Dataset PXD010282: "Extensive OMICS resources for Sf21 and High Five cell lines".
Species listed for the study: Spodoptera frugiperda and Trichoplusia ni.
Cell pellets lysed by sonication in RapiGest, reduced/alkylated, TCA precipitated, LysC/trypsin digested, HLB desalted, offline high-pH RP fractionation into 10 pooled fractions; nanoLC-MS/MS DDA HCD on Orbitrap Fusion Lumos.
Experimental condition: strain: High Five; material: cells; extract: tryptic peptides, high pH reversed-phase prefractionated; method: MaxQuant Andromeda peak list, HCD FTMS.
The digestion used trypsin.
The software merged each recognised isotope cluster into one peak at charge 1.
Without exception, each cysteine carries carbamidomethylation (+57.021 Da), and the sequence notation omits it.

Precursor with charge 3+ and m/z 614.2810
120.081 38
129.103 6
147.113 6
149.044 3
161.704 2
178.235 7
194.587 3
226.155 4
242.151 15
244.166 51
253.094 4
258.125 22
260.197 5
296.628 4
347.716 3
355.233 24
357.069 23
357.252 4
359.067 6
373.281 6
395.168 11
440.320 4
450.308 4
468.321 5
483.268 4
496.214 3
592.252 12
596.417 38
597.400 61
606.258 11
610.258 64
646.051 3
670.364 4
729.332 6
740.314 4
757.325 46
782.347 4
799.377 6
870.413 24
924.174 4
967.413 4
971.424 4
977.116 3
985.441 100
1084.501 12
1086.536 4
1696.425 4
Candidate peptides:
* HDAATNFVDASNCYKK: 99%
Formula: C78H117N23O27S; Bond coverage: 9 of 15; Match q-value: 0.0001; Protein: Alpha-soluble NSF attachment protein isoform X2 (LOC113499619, A0A7E5W5J8); Organism: Trichoplusia ni; Neutral mass: 1839.821 Da
Ions assigned: 985.441 -> y8, 610.258 -> b6, 757.325 -> b7, 120.081 -> imm. F, 870.413 -> y7, 592.252 -> b6-H2O, 1084.501 -> y9, 395.168 -> b4, 129.103 -> y1-H2O, 799.377 -> y6, 147.113 -> y1, 729.332 -> a7, 971.424 -> b9, 296.628 -> b6-H2O++, 782.347 -> y6-NH3, 253.094 -> b2, 496.214 -> b5